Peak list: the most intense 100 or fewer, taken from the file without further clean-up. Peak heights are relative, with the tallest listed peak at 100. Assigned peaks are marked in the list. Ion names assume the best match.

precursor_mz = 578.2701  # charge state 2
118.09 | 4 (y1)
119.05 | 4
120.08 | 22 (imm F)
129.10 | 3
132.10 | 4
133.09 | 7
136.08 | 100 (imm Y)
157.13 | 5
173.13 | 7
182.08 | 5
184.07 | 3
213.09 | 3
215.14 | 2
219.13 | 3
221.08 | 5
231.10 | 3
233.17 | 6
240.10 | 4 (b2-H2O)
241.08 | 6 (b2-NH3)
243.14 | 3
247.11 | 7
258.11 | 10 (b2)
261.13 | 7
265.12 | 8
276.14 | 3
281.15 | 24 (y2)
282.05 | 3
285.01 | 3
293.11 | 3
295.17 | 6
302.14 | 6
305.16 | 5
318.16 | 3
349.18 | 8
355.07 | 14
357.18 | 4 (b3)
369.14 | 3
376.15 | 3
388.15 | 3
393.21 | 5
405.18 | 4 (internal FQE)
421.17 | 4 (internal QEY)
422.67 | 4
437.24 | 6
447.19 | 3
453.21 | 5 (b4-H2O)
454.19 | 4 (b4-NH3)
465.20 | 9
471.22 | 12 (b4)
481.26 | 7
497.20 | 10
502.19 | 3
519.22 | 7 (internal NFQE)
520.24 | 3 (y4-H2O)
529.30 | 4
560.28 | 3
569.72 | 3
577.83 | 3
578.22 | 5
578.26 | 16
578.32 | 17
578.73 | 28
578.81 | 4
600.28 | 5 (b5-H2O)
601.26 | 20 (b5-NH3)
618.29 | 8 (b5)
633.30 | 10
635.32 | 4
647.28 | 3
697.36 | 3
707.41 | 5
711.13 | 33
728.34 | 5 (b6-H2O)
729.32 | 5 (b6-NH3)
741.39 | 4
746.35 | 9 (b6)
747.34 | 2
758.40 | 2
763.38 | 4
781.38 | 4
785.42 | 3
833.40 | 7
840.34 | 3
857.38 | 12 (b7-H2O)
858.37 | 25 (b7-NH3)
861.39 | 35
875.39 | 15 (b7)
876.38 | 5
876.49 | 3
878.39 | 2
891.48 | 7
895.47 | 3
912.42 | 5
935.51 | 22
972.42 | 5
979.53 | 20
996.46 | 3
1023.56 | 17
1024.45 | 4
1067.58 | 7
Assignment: QEVNFQEYV 0.99
Modifications: none | Molecular formula: C52H74N12O18 | Calculated mass: 1154.5244 Da | Mass error: +1.1 ppm | Backbone bonds with an ion: 7 of 8 | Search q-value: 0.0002 | Taxon: Homo sapiens | Measured neutral mass: 1154.526 Da | Residues whose order the peaks leave open: Q1-E2

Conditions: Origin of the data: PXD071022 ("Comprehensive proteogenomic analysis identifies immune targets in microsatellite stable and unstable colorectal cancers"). The sample derives from Homo sapiens. Recorded for this sample: material: primary tumor tissue (large intestine); clinical group: mucinous adenocarcinoma; extract: HLA class I peptides (W6/32 immunoprecipitation). These are peptides measured without any protease digest. For these measurements the instrument was Orbitrap Ascend.